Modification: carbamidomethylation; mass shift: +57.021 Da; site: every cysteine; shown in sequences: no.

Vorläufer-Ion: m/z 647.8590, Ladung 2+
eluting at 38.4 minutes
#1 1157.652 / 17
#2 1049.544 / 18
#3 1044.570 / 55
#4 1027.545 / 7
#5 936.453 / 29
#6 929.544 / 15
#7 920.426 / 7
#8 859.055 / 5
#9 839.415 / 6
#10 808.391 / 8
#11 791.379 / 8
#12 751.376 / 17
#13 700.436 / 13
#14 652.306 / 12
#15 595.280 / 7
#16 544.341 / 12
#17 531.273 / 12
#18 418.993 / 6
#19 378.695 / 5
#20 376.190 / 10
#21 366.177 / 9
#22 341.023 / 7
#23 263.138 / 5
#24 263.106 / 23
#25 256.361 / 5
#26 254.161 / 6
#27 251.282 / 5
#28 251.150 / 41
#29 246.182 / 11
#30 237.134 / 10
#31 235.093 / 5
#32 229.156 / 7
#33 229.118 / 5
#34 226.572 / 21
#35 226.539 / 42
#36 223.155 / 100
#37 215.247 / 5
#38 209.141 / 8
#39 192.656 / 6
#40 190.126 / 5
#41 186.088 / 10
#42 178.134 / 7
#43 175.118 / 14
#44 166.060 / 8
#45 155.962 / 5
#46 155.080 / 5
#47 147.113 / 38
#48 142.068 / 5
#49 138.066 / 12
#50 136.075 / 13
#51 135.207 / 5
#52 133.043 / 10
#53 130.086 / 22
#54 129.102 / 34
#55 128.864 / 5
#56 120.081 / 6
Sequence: HIDTQGVGQLVK - near certain, 99%
Formula: C56H95N17O18; Theoretical neutral mass: 1293.7041 Da; Mass error: -0.5 ppm; Bond coverage: 10 of 11; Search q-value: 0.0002; From protein: Pyruvate, phosphate dikinase (CBS1_01605, A0ABX5QQD2); Protein positions: 808-819; Organism: Fervidobacterium changbaicum; Neutral mass: 1293.703 Da; Residues the ladder does not order: T4-Q5
Labelled peaks: 129.102 y1-H2O, 130.086 y1-NH3, 147.113 y1, 186.088 QG internal, 223.155 a2, 229.118 ID internal, 229.156 y2-NH3, 246.182 y2, 251.150 b2, 366.177 b3, 376.190 b7^2+, 544.341 y5, 595.280 b5, 652.306 b6, 700.436 y7, 751.376 b7, 791.379 b8-NH3, 808.391 b8, 929.544 y9, 936.453 b9, 1027.545 y10-NH3, 1044.570 y10, 1049.544 b10, 1157.652 y11

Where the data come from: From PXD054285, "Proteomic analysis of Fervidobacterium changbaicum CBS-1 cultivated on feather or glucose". The sample was prepared from Fervidobacterium changbaicum. Sample conditions: strain: CBS-1; genome: CP026721. Peptides were produced with trypsin as the protease. Measurements were performed with Orbitrap Exploris 480 as the instrument.